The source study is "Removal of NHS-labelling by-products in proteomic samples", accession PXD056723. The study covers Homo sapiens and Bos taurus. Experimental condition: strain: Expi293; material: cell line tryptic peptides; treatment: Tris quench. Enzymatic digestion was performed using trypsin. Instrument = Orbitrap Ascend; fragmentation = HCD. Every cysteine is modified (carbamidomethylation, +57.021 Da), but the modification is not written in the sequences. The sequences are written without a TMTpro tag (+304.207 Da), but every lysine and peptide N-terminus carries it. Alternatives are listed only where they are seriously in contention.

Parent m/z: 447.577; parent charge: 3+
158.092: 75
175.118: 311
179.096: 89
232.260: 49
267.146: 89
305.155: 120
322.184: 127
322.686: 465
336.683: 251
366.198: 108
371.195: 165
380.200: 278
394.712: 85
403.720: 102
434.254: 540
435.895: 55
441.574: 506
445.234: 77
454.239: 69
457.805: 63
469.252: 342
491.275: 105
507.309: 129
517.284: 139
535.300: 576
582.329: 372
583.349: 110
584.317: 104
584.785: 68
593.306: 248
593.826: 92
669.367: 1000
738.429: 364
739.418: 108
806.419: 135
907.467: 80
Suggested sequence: ETHSLFFR
Probability correct: 99%
Runners-up: n/a
PTMs: only the fixed ones | Elemental formula: C56[13C]7H94N14[15N]2O16 | Matched intensity: 72% | Order taken from the database: none
What each peak is:
158.092 → y(1)-NH3
175.118 → y(1)
305.155 → y(2)-NH3
322.184 → y(2)
336.683 → b(3)^2
371.195 → b(4)-H2O^2
380.200 → b(4)^2
394.712 → y(6)-H2O^2
403.720 → y(6)^2
434.254 → b(1)
441.574 → prec-H2O^3
445.234 → y(7)-H2O^2
454.239 → y(7)^2
469.252 → y(3)
507.309 → a(2)
517.284 → b(2)-H2O
535.300 → b(2)
582.329 → y(4)
669.367 → y(5)
806.419 → y(6)
907.467 → y(7)